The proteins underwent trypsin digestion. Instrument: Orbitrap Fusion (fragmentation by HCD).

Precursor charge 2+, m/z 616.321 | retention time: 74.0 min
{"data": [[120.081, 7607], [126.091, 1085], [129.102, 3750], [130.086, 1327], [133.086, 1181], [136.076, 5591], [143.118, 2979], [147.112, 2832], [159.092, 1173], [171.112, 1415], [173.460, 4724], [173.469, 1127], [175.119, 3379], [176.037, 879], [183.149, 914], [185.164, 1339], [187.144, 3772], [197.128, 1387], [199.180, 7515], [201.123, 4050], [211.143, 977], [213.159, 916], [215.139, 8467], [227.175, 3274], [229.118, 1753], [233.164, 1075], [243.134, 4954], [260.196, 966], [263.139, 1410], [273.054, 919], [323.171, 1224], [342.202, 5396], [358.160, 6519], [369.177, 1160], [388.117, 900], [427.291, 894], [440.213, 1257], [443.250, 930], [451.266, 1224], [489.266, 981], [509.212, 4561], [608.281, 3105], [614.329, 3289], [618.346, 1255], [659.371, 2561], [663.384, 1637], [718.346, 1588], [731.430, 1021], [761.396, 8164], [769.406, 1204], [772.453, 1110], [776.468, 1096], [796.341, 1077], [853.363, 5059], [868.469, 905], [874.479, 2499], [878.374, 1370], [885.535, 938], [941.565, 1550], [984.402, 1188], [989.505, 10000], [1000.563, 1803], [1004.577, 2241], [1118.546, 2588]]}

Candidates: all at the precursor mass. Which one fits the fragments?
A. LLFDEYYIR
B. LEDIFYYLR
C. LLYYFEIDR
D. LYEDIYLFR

Answer: B

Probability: 0.99
Marked peaks: imm. F 120.081; imm. Y 136.076; y1 175.119; a2 215.139; b2 243.134; b3 358.160; y3 451.266; y4 614.329; y5 761.396; y6 874.479; y7 989.505; y8 1118.546